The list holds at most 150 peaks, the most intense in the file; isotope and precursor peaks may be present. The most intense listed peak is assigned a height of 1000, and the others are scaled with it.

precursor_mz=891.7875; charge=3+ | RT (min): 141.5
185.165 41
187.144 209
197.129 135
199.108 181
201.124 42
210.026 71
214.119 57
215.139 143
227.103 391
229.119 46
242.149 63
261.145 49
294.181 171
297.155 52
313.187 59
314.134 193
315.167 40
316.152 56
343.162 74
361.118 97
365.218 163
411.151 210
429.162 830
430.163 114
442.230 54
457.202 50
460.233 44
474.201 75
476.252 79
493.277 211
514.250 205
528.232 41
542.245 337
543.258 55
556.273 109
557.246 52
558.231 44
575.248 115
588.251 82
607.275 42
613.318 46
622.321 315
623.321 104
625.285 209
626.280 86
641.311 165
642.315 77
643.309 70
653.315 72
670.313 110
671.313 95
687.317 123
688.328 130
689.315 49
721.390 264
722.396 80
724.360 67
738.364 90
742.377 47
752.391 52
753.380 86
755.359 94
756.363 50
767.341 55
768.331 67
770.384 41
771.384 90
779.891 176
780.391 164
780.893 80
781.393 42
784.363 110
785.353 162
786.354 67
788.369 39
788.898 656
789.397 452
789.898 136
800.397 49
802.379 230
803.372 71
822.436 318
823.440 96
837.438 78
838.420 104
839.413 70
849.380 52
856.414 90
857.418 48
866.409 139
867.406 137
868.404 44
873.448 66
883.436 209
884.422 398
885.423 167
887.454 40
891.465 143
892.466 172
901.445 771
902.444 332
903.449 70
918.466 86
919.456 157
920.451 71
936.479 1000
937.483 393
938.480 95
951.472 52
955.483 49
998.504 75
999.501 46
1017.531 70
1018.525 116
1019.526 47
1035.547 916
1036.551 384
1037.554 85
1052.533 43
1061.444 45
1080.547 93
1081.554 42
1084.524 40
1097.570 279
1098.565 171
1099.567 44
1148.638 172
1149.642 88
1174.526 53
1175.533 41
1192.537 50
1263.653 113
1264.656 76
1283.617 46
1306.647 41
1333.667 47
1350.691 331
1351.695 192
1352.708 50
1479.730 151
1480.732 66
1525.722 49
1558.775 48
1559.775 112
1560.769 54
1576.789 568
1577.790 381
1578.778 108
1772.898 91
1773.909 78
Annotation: 294.181 is y2 +FK; 365.218 is y3 +A; 493.277 is y4 +Q; 622.321 is y5 +E; 721.390 is y6 +V; 822.436 is y7 +T; 936.479 is y8 +N; 1035.547 is y9 +V; 1148.638 is y10 +I; 1263.653 is y11 +D; 1350.691 is y12 +S; 1479.730 is y13 +E; 1576.789 is y14 +P; 788.898 is y14^2+; 1772.898 is y16 +PV; 215.139 is b2 +TL; 575.248 is b5 +MND; 688.328 is b6 +L; 802.379 is b7 +N; 901.445 is b8 +V; 998.504 is b9 +P; 1097.570 is b10 +V; 1525.722 is b14; 476.252 is y4-NH3; 918.466 is y8-H2O; 919.456 is y8-NH3; 460.233 is y8-NH3^2+; 1017.531 is y9-H2O; 1018.525 is y9-NH3; 1333.667 is y12-NH3; 1558.775 is y14-H2O; 779.891 is y14-H2O^2+; 197.129 is b2-H2O; 784.363 is b7-H2O; 785.353 is b7-NH3; 883.436 is b8-H2O; 884.422 is b8-NH3; 1080.547 is b10-NH3; 1306.647 is b12-NH3; 187.144 is a2; 873.448 is a8; 199.108 is internal PE-CO; 201.124 is internal TV; 214.119 is internal NV; 227.103 is internal PE; 229.119 is internal DL; 297.155 is internal VNT-H2O; 314.134 is internal PES; 315.167 is internal VNT; 316.152 is internal SDI; 343.162 is internal NDL; 361.118 is internal MND; 429.162 is internal PESD; 442.230 is internal DLNV; 457.202 is internal NDLN; 474.201 is internal LMND; 542.245 is internal PESDI; 625.285 is internal PVPESD; 641.311 is internal PESDIV; 430.163 is internal PESD 13C; 623.321 is y5 13C; 642.315 is internal PESDIV 13C; 722.396 is y6 13C; 780.391 is y14-H2O^2+ 13C; 780.893 is y14-H2O^2+ 13C2; 781.393 is y14-H2O^2+ 13C3; 786.354 is b7-NH3 13C; 789.397 is y14^2+ 13C; 789.898 is y14^2+ 13C2; 823.440 is y7 13C; 885.423 is b8-NH3 13C; 902.444 is b8 13C; 903.449 is b8 13C2; 937.483 is y8 13C; 938.480 is y8 13C2; 999.501 is b9 13C; 1019.526 is y9-NH3 13C; 1036.551 is y9 13C; 1037.554 is y9 13C2; 1081.554 is b10-NH3 13C; 1098.565 is b10 13C; 1099.567 is b10 13C2; 1149.642 is y10 13C; 1264.656 is y11 13C; 1351.695 is y12 13C; 1352.708 is y12 13C2; 1480.732 is y13 13C; 1577.790 is y14 13C; 1773.909 is y16 13C
Leading candidate: TLMNDLNVPVPESDIVNTVEQAFK
Est. probability: 99%
PTMs: none; Chemical formula: C117H189N29O40S; Precursor mass error: +1.5 ppm; Explained intensity: 79%; Protein: Carbamoyl phosphate synthase large chain (carB, P63739); Precursor neutral mass: 2672.341 Da; Order taken from the database: T1-L2, M3-D5, F23-K24

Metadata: The analysed material came from Staphylococcus aureus. Recorded for this sample: material: cytoplasmic proteins; method: label-free nanoLC-MS/MS. Enzyme: trypsin.